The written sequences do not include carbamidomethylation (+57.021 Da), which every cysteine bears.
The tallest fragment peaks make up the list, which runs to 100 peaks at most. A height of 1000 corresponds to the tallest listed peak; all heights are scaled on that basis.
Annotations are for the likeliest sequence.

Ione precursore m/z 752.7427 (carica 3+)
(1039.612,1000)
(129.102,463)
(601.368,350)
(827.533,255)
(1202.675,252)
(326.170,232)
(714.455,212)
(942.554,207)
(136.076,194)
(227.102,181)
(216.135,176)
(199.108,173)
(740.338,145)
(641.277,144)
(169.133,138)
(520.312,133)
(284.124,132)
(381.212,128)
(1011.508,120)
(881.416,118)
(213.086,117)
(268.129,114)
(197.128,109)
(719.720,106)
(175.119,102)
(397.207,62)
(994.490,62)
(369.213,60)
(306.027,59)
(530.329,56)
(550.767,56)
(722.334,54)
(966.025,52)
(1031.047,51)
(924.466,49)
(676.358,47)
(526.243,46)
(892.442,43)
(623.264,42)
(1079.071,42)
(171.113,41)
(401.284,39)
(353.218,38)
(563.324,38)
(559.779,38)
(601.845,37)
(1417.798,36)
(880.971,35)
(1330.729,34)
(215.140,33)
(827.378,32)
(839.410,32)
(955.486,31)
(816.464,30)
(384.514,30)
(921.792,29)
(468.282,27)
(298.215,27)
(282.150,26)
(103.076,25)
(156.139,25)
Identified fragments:
175.119,y1 +R
401.284,y3 +LL
530.329,y4 +E
601.368,y5 +A
714.455,y6 +I
827.533,y7 +L
942.554,y8 +D
1039.612,y9 +P
520.312,y9^2
1202.675,y10 +Y
601.845,y10^2
1417.798,y12 +SK
816.464,y14^2 +DV
880.971,y15^2 +E
966.025,y17^2 +GL
1079.071,y19^2 +PE
719.720,y19^3
197.128,b2 +VP
326.170,b3 +E
740.338,b7
839.410,b8 +V
722.334,b7-H2O
169.133,a2
171.113,int. GL
199.108,int. PE-CO
213.086,int. PD
216.135,int. SK
227.102,int. PE
284.124,int. PEG
397.207,int. PEGL
641.277,int. PEGLED
136.076,imm(Y)
Peptide call: VPEGLEDVSKYPDLIAELLR (99%)
Modifications: none; Chemical formula: C102H166N24O33; Theoretical neutral mass: 2255.2049 Da; Mass error: +0.6 ppm; Precursor neutral mass: 2255.206 Da

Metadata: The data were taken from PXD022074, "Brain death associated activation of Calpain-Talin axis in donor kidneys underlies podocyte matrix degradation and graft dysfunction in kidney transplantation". Derived from Homo sapiens. Sample details: run type: fraction series; material: kidney cortex biopsy, pooled; fraction: gel slice 13. The enzyme used for digestion was trypsin. The data come from Q Exactive HF.